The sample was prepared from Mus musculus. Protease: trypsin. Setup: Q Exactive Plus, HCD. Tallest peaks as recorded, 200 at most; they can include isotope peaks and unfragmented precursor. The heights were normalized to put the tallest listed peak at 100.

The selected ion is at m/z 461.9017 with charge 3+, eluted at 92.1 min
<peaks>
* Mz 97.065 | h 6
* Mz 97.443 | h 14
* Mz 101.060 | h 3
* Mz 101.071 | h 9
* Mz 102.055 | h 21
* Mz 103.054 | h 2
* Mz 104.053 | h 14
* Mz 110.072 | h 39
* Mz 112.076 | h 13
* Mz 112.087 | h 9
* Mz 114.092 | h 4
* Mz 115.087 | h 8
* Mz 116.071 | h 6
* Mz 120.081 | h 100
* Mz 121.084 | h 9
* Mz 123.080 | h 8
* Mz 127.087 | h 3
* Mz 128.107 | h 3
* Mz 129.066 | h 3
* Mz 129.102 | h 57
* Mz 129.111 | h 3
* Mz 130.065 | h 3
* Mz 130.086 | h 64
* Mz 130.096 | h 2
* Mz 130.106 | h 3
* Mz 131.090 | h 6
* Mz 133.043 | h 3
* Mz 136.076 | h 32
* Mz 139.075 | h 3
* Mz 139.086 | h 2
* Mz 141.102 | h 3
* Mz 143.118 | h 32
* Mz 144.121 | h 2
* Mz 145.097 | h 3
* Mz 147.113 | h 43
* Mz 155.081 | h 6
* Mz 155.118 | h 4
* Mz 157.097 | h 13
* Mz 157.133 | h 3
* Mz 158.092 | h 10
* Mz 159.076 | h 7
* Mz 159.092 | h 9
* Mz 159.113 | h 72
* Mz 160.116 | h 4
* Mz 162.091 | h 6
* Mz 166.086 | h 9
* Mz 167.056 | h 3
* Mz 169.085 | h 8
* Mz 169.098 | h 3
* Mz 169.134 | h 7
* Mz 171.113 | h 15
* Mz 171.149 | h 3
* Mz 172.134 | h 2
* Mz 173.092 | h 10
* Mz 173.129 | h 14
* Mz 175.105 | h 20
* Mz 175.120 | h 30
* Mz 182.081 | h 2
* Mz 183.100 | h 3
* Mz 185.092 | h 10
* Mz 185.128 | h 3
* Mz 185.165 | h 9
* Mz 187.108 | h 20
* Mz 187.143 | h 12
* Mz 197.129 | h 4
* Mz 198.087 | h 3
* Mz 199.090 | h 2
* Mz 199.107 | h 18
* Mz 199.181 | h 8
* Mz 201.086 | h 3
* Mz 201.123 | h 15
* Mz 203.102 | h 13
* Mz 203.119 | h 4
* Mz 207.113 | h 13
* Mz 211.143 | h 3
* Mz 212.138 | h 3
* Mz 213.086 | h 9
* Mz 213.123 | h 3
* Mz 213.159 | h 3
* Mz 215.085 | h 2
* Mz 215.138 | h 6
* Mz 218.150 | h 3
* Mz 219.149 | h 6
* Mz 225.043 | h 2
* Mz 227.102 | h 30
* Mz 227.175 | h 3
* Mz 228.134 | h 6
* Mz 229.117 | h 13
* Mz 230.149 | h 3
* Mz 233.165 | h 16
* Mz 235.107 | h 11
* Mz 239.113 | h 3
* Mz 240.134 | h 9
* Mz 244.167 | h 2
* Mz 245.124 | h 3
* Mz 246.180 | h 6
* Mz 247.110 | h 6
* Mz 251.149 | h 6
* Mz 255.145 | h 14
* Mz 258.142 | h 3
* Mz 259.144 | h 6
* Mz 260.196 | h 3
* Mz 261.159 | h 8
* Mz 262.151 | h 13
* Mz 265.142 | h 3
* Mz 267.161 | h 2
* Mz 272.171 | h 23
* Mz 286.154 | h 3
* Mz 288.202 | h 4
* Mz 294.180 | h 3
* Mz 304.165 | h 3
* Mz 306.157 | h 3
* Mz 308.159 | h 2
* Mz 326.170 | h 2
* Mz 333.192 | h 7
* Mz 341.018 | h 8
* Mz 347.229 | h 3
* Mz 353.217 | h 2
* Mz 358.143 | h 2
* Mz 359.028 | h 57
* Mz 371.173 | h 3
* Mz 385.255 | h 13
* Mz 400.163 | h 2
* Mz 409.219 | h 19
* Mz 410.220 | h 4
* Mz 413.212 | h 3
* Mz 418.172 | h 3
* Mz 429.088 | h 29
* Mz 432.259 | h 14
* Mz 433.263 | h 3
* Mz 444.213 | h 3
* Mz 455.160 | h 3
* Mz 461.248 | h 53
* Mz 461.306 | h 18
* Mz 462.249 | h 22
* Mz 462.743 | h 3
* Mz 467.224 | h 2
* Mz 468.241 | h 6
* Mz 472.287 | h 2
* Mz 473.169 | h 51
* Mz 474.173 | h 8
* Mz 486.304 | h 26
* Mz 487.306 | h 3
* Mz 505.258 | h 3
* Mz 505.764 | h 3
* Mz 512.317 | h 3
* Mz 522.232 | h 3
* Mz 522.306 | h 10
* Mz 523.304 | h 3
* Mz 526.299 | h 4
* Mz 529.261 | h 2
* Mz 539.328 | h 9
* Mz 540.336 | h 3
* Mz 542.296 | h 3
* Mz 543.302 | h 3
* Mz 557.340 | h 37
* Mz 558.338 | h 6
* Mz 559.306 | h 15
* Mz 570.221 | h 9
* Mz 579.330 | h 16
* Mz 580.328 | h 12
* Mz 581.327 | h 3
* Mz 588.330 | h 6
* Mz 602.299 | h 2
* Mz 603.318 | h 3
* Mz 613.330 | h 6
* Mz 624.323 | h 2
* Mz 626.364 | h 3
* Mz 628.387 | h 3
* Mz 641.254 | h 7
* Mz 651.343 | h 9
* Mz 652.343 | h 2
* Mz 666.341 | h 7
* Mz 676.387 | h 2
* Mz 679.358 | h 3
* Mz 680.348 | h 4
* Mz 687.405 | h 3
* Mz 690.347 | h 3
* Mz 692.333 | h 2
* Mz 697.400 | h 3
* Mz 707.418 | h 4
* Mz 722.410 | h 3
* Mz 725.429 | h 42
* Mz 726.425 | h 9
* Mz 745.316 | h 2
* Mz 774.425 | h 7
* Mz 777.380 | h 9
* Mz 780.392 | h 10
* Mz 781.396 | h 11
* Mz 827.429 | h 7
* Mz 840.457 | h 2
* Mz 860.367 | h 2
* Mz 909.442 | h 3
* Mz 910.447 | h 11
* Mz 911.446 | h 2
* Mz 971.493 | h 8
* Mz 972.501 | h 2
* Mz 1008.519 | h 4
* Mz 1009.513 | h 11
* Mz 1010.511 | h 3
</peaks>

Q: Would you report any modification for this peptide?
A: No reportable modification.

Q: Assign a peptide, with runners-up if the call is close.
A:
#1 SVPEMDPAATIPR (confidence 99%)

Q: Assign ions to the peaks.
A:
- imm. E, 102.055
- imm. M, 104.053
- imm. R-NH3, 112.087
- y1-NH3, 158.092
- a2, 159.113
- a2 M+1, 160.116
- b2-H2O, 169.098
- y1, 175.120
- b2, 187.108
- int. PAA, 240.134
- y2-NH3, 255.145
- y2, 272.171
- int. VPE-H2O, 308.159
- int. VPE, 326.170
- int. PEM, 358.143
- y3, 385.255
- int. PEMD, 473.169
- int. PEMD M+1, 474.173
- y4, 486.304
- y4 M+1, 487.306
- y5-H2O, 539.328
- y5-H2O M+1, 540.336
- y5, 557.340
- y5 M+1, 558.338
- int. PEMDP, 570.221
- b6-H2O, 641.254
- y7-H2O, 707.418
- y7, 725.429
- y8, 840.457
- y9, 971.493
- y9 M+1, 972.501

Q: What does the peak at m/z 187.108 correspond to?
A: That peak, m/z 187.108, is b2: the first 2 residues (SV), charge 1+.